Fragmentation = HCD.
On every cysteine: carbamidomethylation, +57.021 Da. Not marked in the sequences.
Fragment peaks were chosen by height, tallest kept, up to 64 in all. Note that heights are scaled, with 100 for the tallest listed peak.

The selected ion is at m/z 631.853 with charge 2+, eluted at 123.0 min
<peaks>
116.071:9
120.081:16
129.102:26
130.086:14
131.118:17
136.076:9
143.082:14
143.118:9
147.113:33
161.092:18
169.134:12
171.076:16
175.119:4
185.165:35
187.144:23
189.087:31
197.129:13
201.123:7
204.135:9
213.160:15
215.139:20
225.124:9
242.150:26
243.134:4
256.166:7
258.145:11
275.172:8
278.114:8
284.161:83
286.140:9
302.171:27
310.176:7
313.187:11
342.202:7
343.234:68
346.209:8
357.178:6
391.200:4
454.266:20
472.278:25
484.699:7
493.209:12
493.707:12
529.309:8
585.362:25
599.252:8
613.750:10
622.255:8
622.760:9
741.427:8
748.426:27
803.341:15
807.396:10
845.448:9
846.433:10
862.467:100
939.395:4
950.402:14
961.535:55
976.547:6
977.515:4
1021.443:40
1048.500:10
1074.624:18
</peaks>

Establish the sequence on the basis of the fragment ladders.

Precursor m/z = 631.853, charge = 2+, neutral mass = 1261.691 Da.

For the y series, read from the C-terminus and start from water plus a proton (19.018):
y1 147.113: +128.095 = K
y3 343.234: +196.121 = tentatively P + V, order unknown
y4 472.278: +129.044 = E
y5 585.362: +113.084 = L/I
y6 748.426: +163.064 = Y
y7 862.467: +114.041 = N
y8 961.535: +99.068 = V
y9 1074.624: +113.089 = L/I
Intact peptide (MH+) less the final y ion: 188.07 = tentatively G + M, or S + T, order unknown

In the b series, reading runs from the N-terminus and begins at a proton (1.007):
b2 189.087: +188.080 = tentatively G + M, or S + T, order unknown
b3 302.171: +113.084 = L/I

That gives [188.080 Da]LVNYLE[196.121 Da]K; these steps do not settle the rest. L is written for L/I.

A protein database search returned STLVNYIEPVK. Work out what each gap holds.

Gap 188.080 -> ST (188.080)
Gap 196.121 -> PV (196.121)
Its calculated mass is 1261.692 Da, and the precursor gives 1261.691.

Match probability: 99%
Interpreted peaks: y1 (147.11) | y3 (343.23) | y4 (472.28) | y5 (585.36) | y6 (748.43) | y7 (862.47) | y8 (961.54) | y9 (1074.62) | b2 (189.09) | b3 (302.17) | y1-H2O (129.10) | y1-NH3 (130.09) | y4-H2O (454.27) | y7-NH3 (845.45) | b2-H2O (171.08) | b3-H2O (284.16) | a2 (161.09) | int. PV-CO (169.13) | int. LV-CO (185.17) | int. TL-CO (187.14) | int. PV (197.13) | int. LV (213.16) | int. TL (215.14) | int. IE-H2O (225.12) | int. IE (243.13) | int. NY (278.11) | int. NYI (391.20) | imm(Y) (136.08)
Likely also present: LQAFGFCEYK (2+), giving b2 (242.15) | y2 (310.18) | b3 (313.19) | y4 (599.25) | y6 (803.34) | y7 (950.40) | y8 (1021.44)